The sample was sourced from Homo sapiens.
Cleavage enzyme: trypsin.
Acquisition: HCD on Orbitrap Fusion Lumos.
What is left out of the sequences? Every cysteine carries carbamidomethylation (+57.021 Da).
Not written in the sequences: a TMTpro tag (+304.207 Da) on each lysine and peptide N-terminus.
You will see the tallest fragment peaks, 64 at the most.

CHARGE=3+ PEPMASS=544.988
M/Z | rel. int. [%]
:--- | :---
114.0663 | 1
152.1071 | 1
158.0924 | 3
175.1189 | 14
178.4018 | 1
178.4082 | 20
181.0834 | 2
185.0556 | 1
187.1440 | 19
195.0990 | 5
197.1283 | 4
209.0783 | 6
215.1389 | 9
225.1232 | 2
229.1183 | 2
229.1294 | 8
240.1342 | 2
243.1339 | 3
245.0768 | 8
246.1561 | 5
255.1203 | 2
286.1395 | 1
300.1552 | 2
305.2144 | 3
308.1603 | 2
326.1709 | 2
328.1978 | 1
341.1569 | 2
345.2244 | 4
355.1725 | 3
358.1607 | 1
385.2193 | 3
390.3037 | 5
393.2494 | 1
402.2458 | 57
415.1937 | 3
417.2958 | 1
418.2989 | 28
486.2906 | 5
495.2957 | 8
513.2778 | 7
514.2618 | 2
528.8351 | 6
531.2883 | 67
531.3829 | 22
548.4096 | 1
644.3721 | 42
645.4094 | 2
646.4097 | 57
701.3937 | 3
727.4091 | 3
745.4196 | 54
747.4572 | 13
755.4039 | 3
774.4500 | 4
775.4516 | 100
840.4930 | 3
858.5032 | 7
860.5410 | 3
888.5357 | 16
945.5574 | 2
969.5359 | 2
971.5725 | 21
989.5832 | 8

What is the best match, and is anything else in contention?
LLDELTLEGVAR
Probability: 0.99

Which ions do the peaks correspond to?
y1+ (175.1189), y2+ (246.1561), y3+ (345.2244), y4+ (402.2458), y5+ (531.2883), y6+ (644.3721), y7+ (745.4196), y8+ (858.5032), b1+ (418.2989), b2+ (531.3829), b3+ (646.4097), b4+ (775.4516), b5+ (888.5357), b6+ (989.5832), y1-NH3+ (158.0924), y2-NH3+ (229.1294), y3-NH3+ (328.1978), y4-NH3+ (385.2193), y5-H2O+ (513.2778), y5-NH3+ (514.2618), y7-H2O+ (727.4091), y8-H2O+ (840.4930), y9-H2O+ (969.5359), b6-H2O+ (971.5725), a1+ (390.3037), a4+ (747.4572), a5+ (860.5410), int. LT-CO (187.1440), int. LT-H2O (197.1283), int. LT (215.1389), int. EL-H2O (225.1232), int. LD (229.1183), int. EL (243.1339), int. DE (245.0768), int. EGV (286.1395), int. LEG (300.1552), int. LDE (358.1607), intact tag (305.2144)